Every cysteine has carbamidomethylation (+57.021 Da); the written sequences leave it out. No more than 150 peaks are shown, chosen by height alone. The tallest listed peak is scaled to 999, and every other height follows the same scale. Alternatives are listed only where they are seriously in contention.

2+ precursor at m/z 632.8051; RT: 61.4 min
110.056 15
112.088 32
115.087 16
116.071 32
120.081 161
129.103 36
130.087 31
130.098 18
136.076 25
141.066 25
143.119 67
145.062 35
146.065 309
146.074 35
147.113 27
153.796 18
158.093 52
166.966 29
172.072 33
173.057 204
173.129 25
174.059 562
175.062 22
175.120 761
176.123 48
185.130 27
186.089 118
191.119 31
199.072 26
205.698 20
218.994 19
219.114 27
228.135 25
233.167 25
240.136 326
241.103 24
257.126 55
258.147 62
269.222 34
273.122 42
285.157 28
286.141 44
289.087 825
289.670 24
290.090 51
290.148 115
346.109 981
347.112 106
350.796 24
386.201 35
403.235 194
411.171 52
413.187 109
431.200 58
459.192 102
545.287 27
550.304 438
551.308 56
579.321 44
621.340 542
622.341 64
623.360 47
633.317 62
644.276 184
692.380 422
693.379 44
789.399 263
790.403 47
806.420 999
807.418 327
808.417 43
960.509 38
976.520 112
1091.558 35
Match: [Acetyl]-MDGINAAFLDR
Match probability: 0.99
Modified residues: acetylation on the N-terminus
Theoretical neutral mass: 1263.5918 Da
Error: +3.1 ppm
Bond coverage: 10 of 10
Protein match: Endonuclease/exonuclease/phosphatase family domain-containing protein 1 (EEPD1, Q7L9B9)
Position in protein: 180-190
Taxon: Homo sapiens
Neutral mass: 1263.596 Da
Residues whose order the peaks leave open: none
Assignments: immonium R-NH3 112.088; immonium F 120.081; internal-DG-CO 145.062; a1 146.065; y1-NH3 158.093; internal-DG 173.057; b1 174.059; b1 M+1 175.062; y1 175.120; y1 M+1 176.123; internal-NA 186.089; internal-AF-CO 191.119; internal-AF 219.114; internal-IN 228.135; internal-NAA 257.126; y2-NH3 273.122; internal-GIN 285.157; internal-DGI 286.141; b2 289.087; b2 M+1 290.090; y2 290.148; b3 346.109; b3 M+1 347.112; y3-NH3 386.201; y3 403.235; a4 431.200; b4 459.192; y4 550.304; y4 M+1 551.308; y5 621.340; y5 M+1 622.341; b6 644.276; y6 692.380; y6 M+1 693.379; y7-NH3 789.399; y7-NH3 M+1 790.403; y7 806.420; y7 M+1 807.418; y7 M+2 808.417; y9 976.520; y10 1091.558

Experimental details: Sample species: Homo sapiens. For digestion, trypsin was used. The peptide ions were fragmented by HCD.